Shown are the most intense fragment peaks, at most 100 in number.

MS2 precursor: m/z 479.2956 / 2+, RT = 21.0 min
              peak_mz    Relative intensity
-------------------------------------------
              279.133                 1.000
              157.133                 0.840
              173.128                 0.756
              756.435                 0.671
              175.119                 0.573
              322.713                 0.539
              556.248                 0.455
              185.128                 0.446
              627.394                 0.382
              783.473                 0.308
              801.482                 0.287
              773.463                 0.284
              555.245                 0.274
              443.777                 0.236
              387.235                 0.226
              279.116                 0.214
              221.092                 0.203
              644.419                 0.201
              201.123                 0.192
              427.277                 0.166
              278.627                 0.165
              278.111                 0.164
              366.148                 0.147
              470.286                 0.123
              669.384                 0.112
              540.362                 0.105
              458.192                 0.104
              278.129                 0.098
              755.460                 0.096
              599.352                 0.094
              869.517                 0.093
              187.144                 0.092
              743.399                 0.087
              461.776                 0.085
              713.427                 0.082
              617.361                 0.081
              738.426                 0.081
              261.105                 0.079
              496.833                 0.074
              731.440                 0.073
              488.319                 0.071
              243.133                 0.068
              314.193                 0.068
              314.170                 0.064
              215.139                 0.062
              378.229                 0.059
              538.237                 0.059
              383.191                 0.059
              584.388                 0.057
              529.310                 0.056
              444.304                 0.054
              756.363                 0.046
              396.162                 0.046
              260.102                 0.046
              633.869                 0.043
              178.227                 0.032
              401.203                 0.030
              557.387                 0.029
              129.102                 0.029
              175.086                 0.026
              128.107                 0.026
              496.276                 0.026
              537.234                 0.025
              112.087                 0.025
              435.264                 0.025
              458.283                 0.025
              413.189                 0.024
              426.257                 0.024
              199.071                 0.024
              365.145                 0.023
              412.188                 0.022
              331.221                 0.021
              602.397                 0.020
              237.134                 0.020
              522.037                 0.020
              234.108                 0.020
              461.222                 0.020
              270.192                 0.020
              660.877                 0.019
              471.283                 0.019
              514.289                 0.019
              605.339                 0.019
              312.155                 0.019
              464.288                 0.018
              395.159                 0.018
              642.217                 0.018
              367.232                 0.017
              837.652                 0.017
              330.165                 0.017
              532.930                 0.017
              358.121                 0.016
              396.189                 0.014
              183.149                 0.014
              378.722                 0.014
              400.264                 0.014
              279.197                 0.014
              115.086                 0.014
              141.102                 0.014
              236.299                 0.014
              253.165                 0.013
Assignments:
y1	175.119
y2	331.221
y3	444.304
y4	557.387
y4(2+)	279.197
y5	644.419
y5(2+)	322.713
y6	773.463
y6(2+)	387.235
y7(2+)	443.777
b2	185.128
b3	314.170
b4	401.203
b5	514.289
b7	783.473
y2-NH3	314.193
y3-NH3	427.277
y4-NH3	540.362
y5-NH3	627.394
y6-NH3	756.435
y6-H2O(2+)	378.229
y6-NH3(2+)	378.722
y7-NH3	869.517
y7-NH3(2+)	435.264
b4-H2O	383.191
b5-H2O	496.276
a2	157.133
precursor-H2O(2+)	470.286
internal SI-CO	173.128
internal SI	201.123
internal LE-CO	215.139
internal LE	243.133
internal LR	270.192
internal LES-H2O	312.155
internal LES	330.165
imm(R-NH3)	112.087
Proposed sequence: ALESILRR (confidence 99%)
PTMs: none
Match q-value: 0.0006

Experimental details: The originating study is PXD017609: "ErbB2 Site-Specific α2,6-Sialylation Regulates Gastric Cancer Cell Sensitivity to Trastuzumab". The sample was prepared from Homo sapiens. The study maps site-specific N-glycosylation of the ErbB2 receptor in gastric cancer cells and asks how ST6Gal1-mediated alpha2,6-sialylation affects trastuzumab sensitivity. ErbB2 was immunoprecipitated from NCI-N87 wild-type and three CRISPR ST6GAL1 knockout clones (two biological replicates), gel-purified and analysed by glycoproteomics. Sample conditions: material: ErbB2 immunoprecipitate, gel band. Enzymatic digestion was performed using trypsin. Instrument: Orbitrap Fusion, HCD.